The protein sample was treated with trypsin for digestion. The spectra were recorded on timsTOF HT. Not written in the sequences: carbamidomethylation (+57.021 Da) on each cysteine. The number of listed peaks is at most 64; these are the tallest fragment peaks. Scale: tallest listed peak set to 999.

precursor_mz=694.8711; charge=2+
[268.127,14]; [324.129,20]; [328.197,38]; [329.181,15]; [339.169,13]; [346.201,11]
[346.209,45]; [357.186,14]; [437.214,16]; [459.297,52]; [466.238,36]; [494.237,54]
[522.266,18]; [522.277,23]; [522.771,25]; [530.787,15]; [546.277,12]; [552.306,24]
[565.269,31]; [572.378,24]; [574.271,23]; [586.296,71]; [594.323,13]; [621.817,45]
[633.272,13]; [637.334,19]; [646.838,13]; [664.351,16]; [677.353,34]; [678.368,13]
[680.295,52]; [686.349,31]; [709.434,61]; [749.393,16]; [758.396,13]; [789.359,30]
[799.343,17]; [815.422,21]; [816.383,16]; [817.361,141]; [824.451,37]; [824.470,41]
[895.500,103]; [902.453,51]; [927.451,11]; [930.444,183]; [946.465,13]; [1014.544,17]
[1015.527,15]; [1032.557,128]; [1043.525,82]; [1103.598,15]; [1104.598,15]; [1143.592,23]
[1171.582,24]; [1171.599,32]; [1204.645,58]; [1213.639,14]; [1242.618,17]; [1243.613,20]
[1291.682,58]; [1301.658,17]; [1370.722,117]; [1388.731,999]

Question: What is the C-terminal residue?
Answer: That is lysine (K).

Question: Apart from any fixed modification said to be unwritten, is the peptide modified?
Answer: No modifications to list.

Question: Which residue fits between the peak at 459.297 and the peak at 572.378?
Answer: Gap of 113.081 observed, consistent with residue mass 113.084 for leucine or isoleucine (L/I).

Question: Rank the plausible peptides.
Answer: PSTAHADHLIQAK (prob. 0.99)

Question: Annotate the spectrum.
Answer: 268.127: b3-H2O, 324.129: int. HAD, 328.197: y3-H2O, 329.181: y3-NH3, 339.169: b4-H2O, 346.209: y3, 437.214: int. ADHL, 459.297: y4, 494.237: b5, 522.266: b10²⁺, 552.306: y10²⁺, 565.269: b6, 572.378: y5, 586.296: b11²⁺, 594.323: y11-NH3²⁺, 621.817: b12²⁺, 637.334: y12-H2O²⁺, 680.295: b7, 686.349: parent-NH3²⁺, 709.434: y6, 799.343: b8-H2O, 817.361: b8, 824.470: y7, 895.500: y8, 902.453: a9, 930.444: b9, 1014.544: y9-H2O, 1015.527: y9-NH3, 1032.557: y9, 1043.525: b10, 1103.598: y10, 1104.598: y10 M+1, 1143.592: a11, 1171.582: b11, 1204.645: y11, 1242.618: b12, 1243.613: b12 M+1, 1291.682: y12, 1388.731: parent

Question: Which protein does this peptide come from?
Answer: Aconitate hydratase A (D1632_00970, A0A3M7LEP3), residues 89 to 101; it is shared, with other genes numbering 1.